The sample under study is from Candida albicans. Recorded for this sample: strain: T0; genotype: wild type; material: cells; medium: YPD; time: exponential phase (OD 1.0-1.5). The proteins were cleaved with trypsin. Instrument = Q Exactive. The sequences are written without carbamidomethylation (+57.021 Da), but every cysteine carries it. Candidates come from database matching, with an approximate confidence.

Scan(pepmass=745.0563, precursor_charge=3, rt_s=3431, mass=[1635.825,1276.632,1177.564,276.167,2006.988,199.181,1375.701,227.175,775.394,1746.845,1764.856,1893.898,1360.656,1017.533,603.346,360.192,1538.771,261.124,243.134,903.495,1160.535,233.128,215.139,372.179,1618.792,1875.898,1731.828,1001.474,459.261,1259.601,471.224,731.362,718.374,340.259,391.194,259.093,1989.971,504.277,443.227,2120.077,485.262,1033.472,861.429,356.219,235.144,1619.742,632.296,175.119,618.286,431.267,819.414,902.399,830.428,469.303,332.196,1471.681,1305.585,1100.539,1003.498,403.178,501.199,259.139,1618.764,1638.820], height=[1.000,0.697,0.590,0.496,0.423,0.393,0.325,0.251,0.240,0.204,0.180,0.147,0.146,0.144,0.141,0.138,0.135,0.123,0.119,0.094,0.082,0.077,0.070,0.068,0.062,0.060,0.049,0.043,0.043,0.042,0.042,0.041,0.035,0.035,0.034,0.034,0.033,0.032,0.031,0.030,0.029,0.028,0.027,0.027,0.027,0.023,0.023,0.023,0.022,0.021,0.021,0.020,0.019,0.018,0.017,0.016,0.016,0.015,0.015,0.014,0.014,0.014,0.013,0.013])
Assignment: IILEEPYVVCNKGDVLDTR
Est. probability: 99%
Competing matches: -
Mods: only the fixed ones; Share of listed intensity explained: 91%; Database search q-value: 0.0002; Source protein: Ribosome assembly factor mrt4 (MRT4, Q5AC00); Location: 180-198; Species: Candida albicans; Measured neutral mass: 2232.147 Da; Residues whose order the peaks leave open: none
Annotated peaks: y14 (1635.825) | y11 (1276.632) | y10 (1177.564) | y2 (276.167) | y17 (2006.988) | a2 (199.181) | y12 (1375.701) | b2 (227.175) | y7 (775.394) | y15-H2O (1746.845) | y15 (1764.856) | y16 (1893.898) | y9 (1017.533) | y5 (603.346) | internal PYV (360.192) | y13 (1538.771) | internal PY (261.124) | internal LE (243.134) | y8 (903.495) | y10-NH3 (1160.535) | internal PY-CO (233.128) | internal LE-CO (215.139) | internal LEE (372.179) | y14-NH3 (1618.792) | y16-H2O (1875.898) | internal PYVV (459.261) | y11-NH3 (1259.601) | y6 (718.374) | b3 (340.259) | y3 (391.194) | internal EE (259.093) | y17-NH3 (1989.971) | y4 (504.277) | y18 (2120.077) | internal ILEE (485.262) | internal ILE (356.219) | y1 (175.119) | b4 (469.303) | internal CNK (403.178) | y2-NH3 (259.139)